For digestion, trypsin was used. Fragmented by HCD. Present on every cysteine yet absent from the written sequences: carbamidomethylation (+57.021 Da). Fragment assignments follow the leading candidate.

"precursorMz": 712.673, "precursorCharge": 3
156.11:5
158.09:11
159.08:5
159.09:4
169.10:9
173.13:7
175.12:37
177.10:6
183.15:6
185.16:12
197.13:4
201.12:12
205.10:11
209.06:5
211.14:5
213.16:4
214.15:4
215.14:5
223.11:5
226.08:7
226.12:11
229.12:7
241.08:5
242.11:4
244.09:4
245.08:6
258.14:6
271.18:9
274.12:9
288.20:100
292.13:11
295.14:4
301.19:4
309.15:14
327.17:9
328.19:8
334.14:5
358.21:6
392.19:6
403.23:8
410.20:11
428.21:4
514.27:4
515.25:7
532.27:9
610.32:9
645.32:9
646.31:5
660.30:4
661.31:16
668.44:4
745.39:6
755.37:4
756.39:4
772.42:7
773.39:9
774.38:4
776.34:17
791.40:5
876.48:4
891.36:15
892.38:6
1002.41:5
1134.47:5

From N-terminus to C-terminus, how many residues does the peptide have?
Peptide length = 19 residues.

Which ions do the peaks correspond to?
175.12 is y1 +R, 288.20 is y2 +L, 403.23 is y3 +D, 532.27 is y4 +E, 661.31 is y5 +E, 776.34 is y6 +D, 891.36 is y7 +D, 211.14 is b2 +LP, 791.40 is b8, 158.09 is y1-NH3, 271.18 is y2-NH3, 514.27 is y4-H2O, 1002.41 is y8-NH3, 610.32 is b7-H2O, 773.39 is b8-H2O, 183.15 is a2, 159.08 is GT internal, 169.10 is PA internal, 185.16 is LV-CO internal, 201.12 is DL-CO internal, 213.16 is LV internal, 226.12 is PAG internal, 229.12 is DL internal, 244.09 is QD internal, 245.08 is DE internal, 327.17 is PAGT internal, 428.21 is PAGTT internal

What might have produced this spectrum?
LPAGTTSYLVNQDDEEDLR [85%]

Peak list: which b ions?
b2 and b8.

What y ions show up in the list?
y1, y2, y3, y4, y5, y6 and y7.

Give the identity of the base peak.
It is y2 at m/z 288.20: the last 2 residues (LR), charge 1+.